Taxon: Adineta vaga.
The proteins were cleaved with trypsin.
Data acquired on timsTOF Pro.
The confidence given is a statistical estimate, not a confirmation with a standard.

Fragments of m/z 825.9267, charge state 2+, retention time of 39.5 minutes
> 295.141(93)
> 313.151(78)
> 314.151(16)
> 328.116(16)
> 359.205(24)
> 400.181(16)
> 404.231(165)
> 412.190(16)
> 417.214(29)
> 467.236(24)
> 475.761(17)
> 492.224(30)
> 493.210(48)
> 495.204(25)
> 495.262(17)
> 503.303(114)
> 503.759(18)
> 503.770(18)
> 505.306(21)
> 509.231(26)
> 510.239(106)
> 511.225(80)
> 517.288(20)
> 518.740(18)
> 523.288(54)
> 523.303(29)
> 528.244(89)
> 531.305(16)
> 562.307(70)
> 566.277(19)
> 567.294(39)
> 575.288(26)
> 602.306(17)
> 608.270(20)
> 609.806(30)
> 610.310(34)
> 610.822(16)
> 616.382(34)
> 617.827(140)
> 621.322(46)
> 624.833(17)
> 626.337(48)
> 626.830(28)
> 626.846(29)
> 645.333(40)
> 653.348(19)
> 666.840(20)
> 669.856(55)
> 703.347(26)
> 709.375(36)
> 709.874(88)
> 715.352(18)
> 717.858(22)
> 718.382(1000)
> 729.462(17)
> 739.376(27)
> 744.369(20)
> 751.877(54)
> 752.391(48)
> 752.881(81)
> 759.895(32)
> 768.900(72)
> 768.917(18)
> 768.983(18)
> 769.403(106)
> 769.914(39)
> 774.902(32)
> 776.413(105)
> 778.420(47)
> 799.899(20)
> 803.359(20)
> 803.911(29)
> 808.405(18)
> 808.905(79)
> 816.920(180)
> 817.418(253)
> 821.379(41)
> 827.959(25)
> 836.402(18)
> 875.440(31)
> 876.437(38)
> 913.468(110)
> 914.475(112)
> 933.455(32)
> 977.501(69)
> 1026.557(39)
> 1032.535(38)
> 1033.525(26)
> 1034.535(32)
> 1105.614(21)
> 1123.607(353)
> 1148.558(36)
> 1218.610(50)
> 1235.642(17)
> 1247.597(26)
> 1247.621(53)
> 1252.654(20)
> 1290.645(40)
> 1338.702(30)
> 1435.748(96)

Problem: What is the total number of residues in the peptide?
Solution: 14 residues.

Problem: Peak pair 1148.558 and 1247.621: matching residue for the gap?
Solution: The observed gap, 99.063, agrees with the residue mass of valine (V), 99.068.

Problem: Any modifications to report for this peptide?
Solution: Yes, this peptide has carbamidomethylation on C9.

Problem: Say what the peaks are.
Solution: 404.231 y3 | 503.303 y4 | 616.382 y5 | 776.413 y6 | 913.468 y7 | 1026.557 y8 | 1123.607 y9 | 562.307 y9^2 | 626.337 y10^2 | 1338.702 y11 | 669.856 y11^2 | 1435.748 y12 | 718.382 y12^2 | 768.900 y13^2 | 313.151 b3 | 400.181 b4 | 528.244 b5 | 875.440 b8 | 1148.558 b10 | 1247.621 b11 | 752.881 b13^2 | 617.827 y10-NH3^2 | 709.375 y12-H2O^2 | 709.874 y12-NH3^2 | 759.895 y13-H2O^2 | 295.141 b3-H2O | 510.239 b5-H2O | 608.270 b6-NH3 | 509.231 b9-H2O^2 | 744.369 b13-NH3^2 | 816.920 p-H2O^2 | 817.418 p-NH3^2 | 523.288 internal PSQPI | 621.322 internal PIHC(cam)I | 769.403 y13^2 13C | 914.475 y7 13C

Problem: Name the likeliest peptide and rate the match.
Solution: NTPSQPIHC(cam)IVWAK 0.99

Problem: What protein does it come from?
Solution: SUMO-activating enzyme subunit (XAT740_LOCUS22766, A0A814V5H5, Adineta ricciae), residues 185 to 198 (shared; other genes: 5).